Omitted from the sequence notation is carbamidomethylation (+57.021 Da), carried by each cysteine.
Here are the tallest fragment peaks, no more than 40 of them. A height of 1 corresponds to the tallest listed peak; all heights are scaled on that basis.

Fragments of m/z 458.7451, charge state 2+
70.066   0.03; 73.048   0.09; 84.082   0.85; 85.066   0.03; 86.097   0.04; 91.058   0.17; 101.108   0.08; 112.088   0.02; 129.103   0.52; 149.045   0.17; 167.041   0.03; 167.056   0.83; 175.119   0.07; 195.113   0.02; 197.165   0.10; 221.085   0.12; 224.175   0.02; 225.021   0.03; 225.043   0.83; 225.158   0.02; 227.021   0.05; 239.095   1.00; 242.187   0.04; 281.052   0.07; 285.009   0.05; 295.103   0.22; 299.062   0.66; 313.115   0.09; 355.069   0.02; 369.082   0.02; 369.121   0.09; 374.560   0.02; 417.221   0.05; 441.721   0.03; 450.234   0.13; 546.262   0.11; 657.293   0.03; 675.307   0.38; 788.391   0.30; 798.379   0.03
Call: KLEEQNR 99%
Monoisotopic mass: 915.4774 Da
Precursor error: -1.9 ppm
Bonds covered: 5 of 6
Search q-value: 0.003
Stretches of unproven order: Q5-N6
Matched peaks:
immonium K-NH3	84.082
y5	675.307
y6	788.391
precursor-NH3 2+	450.234
y4	546.262
a1	101.108
y1	175.119
y3	417.221
b2	242.187
immonium L/I	86.097
y5-H2O	657.293
b2-H2O	224.175
immonium R-NH3	112.088
b2-NH3	225.158

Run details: Proteins were cut into peptides with trypsin. Fragmentation mode: HCD.